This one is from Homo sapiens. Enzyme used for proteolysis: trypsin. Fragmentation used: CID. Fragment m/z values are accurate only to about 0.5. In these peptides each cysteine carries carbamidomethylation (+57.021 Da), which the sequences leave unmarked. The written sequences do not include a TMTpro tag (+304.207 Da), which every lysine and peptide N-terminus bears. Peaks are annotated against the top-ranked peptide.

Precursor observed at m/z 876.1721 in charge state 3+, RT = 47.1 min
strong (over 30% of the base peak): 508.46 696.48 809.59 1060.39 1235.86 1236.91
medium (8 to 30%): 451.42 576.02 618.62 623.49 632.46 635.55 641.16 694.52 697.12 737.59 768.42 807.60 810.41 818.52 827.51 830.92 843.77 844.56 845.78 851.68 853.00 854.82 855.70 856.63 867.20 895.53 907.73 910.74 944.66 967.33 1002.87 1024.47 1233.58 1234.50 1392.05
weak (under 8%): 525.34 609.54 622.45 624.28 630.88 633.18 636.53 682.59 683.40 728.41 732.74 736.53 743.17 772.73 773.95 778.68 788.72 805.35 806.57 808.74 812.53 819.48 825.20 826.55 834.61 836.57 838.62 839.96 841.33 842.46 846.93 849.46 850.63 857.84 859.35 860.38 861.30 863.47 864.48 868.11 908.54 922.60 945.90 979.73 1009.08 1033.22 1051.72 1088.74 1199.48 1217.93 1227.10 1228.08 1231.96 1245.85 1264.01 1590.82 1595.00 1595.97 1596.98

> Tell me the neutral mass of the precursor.
A neutral mass of 2625.494 Da follows from (m/z − 1.00728) × 3.

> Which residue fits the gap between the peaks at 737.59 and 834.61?
They sit 97.02 apart, and that matches proline (P) (residue mass 97.05).

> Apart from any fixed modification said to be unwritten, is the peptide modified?
None.

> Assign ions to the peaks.
451.42 y1, 508.46 y2, 623.49 y3, 694.52 y4, 807.60 y5, 922.60 y6, 618.62 y9 2+, 682.59 y10 2+, 737.59 b1, 834.61 b2, 576.02 b5 2+, 1264.01 b6, 632.46 b6 2+, 1392.05 b7, 696.48 b7 2+, 788.72 b9 2+, 853.00 b10 2+, 910.74 b11 2+, 967.33 b12 2+, 1002.87 b13 2+, 1060.39 b14 2+, 1088.74 b15 2+, 1245.85 b6-H2O, 1235.86 y9 or a6, 808.74 y5 iso1

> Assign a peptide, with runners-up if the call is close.
  KPSQTLQPSEDLADGK (confidence 0.99)

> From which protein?
PR domain zinc finger protein 2 (PRDM2, Q13029), residues 419 to 434.